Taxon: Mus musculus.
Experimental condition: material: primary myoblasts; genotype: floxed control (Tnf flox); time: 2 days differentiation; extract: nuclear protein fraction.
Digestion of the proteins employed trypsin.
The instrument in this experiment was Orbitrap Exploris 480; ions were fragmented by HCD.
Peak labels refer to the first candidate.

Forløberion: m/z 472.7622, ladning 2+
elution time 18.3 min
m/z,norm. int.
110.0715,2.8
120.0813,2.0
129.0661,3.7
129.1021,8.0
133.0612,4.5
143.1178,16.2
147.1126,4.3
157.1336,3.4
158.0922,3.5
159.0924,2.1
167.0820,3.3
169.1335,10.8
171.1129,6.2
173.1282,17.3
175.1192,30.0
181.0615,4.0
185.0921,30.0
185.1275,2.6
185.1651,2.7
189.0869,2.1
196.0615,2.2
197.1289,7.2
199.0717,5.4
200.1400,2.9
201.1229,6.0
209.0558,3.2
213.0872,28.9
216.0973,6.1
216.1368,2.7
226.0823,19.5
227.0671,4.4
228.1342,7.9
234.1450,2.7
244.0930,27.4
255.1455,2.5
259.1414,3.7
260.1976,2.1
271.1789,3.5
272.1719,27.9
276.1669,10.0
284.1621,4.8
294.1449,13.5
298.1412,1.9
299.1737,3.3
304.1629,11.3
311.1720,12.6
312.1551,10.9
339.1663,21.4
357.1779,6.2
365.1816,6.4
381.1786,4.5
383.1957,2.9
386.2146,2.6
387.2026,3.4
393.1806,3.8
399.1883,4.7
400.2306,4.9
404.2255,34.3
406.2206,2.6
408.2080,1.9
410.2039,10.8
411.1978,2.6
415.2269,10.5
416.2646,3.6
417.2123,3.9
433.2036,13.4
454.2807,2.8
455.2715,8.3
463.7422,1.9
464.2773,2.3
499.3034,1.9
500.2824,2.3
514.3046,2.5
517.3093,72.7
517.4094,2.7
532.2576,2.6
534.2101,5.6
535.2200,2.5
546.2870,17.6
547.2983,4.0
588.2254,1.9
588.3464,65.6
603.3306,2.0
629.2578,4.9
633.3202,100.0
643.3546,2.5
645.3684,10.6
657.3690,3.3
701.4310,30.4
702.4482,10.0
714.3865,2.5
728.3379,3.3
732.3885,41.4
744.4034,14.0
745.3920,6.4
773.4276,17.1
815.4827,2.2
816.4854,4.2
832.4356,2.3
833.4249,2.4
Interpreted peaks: 175.1192 y1 | 276.1669 y2 | 404.2255 y3 | 517.3093 y4 | 588.3464 y5 | 701.4310 y6 | 244.0930 b2 | 357.1779 b3 | 158.0922 y1-NH3 | 259.1414 y2-NH3 | 386.2146 y3-H2O | 387.2026 y3-NH3 | 499.3034 y4-H2O | 500.2824 y4-NH3 | 226.0823 b2-H2O | 227.0671 b2-NH3 | 339.1663 b3-H2O | 410.2039 b4-H2O | 216.0973 a2 | 299.1737 internal NLA
Candidate sequences:
  ENLAIQTR - very strong, 99%
PTMs: none; Chemical formula: C39H69N13O14; Monoisotopic mass: 943.5087 Da; Share of listed intensity explained: 36%; Protein's organism: Mus musculus; Neutral mass: 943.510 Da; Stretches of unproven order: E1-N2
Likely co-fragmented peptide: DPVSIEER/2 at m/z 472.74, with 213.0872 b2 | 304.1629 y2 | 312.1551 b3 | 399.1883 b4 | 433.2036 y3 | 546.2870 y4 | 633.3202 y5 | 732.3885 y6